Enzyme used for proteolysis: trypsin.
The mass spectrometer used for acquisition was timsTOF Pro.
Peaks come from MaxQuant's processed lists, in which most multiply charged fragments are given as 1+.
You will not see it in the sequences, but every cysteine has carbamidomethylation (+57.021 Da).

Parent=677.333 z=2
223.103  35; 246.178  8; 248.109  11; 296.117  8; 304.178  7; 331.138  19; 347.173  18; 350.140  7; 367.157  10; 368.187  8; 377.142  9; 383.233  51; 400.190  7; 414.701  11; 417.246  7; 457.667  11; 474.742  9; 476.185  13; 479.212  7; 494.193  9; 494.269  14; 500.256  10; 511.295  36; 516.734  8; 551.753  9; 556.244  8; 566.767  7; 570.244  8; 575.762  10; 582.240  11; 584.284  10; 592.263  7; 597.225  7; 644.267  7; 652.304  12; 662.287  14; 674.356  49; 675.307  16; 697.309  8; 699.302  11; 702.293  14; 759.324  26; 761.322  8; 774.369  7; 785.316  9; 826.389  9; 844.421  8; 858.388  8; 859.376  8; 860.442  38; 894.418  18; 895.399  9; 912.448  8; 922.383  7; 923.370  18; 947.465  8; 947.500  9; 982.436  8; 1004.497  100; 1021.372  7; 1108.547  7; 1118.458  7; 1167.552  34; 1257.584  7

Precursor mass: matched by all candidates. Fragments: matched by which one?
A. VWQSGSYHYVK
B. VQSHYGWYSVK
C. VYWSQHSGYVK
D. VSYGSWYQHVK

D, peptide VSYGSWYQHVK.

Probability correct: 99%
Fragment ions:
mz,ion
246.178,y_2
383.233,y_3
511.295,y_4
674.356,y_5
860.442,y_6
947.465,y_7
1004.497,y_8
1167.552,y_9
584.284,y_9^2+
494.269,y_4-NH3
575.762,y_9-NH3^2+
662.287,b_6-H2O
331.138,internal GSW